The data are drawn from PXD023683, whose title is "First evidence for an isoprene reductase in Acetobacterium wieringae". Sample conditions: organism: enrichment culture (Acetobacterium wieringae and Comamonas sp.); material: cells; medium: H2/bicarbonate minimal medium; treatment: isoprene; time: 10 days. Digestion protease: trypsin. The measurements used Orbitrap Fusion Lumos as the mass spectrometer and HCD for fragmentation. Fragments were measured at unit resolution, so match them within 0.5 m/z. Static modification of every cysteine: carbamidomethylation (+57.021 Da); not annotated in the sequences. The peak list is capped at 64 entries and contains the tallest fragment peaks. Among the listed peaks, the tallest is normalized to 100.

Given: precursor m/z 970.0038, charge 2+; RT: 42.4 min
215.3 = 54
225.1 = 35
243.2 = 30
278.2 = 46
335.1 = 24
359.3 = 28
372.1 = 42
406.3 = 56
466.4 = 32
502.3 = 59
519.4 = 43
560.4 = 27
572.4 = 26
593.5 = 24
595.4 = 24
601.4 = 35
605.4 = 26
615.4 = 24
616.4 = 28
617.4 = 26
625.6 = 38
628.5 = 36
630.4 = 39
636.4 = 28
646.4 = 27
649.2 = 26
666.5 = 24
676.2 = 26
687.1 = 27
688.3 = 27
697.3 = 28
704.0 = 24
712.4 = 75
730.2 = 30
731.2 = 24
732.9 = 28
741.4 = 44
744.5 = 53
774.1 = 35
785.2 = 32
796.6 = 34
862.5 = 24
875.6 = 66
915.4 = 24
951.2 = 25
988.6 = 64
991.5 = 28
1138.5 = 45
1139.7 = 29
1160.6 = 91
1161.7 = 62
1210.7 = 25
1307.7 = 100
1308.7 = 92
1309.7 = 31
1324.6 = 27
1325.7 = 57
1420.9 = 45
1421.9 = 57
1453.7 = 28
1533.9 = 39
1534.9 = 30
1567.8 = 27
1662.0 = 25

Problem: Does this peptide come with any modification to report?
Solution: Negative.

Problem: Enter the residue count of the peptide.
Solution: Number of residues: 17.

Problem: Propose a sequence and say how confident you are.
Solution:
1. NYGALIFGDIYPLPTER [99%]

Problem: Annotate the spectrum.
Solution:
278.2  b2
335.1  b3
406.3  b4
502.3  y4 or b5-NH3
519.4  b5
615.4  y5 or b6-NH3
712.4  y6
875.6  y7
988.6  y8
1160.6  y10
1161.7  y10 isotope
1210.7  b11-NH3
1307.7  y11
1308.7  y11 isotope
1324.6  b12
1420.9  y12
1533.9  y13
1662.0  y15

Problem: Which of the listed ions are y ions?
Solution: y6, y7, y8, y10, y11, y12, y13 and y15.